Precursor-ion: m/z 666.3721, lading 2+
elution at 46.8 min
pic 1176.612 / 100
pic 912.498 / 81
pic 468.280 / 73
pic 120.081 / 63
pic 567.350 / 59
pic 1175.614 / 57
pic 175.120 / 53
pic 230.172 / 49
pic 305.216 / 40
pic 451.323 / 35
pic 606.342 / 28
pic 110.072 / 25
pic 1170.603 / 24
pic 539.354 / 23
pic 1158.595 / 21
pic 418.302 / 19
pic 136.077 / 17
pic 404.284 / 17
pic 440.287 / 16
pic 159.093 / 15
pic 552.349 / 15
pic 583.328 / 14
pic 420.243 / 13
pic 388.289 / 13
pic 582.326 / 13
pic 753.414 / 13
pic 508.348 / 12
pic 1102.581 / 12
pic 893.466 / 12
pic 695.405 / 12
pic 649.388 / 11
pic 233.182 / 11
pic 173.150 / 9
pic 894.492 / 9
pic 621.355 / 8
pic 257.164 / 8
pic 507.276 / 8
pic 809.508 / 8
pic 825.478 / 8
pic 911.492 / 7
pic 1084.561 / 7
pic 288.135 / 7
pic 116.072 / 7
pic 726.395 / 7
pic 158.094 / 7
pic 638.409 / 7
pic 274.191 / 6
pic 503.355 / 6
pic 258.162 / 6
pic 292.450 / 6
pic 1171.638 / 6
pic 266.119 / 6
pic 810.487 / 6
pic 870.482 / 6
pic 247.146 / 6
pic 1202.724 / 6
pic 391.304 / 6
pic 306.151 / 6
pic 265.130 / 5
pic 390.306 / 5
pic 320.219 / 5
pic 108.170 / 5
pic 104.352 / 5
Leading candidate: [+304.2071]-DSVFASFVR
Certainty: very high
Chemical formula: C55[13C]7H95N13[15N]2O17; Theoretical neutral mass: 1330.7206 Da; Bonds covered: 7 of 8; Order taken from the database: A5-S6
Ion assignments: 120.081 [imm. F], 158.094 [y1-NH3], 175.120 [y1], 257.164 [y2-NH3], 274.191 [y2], 305.216 [whole tag], 420.243 [b1], 507.276 [b2], 606.342 [b3], 726.395 [y6], 753.414 [b4], 893.466 [b6-H2O], 894.492 [y8-H2O], 911.492 [b6], 912.498 [y8]

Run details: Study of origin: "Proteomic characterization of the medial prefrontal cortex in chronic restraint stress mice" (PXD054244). The sample originates from Mus musculus. Conditions of this sample: material: medial prefrontal cortex. The digest was prepared with trypsin. Analysis was carried out on Orbitrap Fusion Lumos.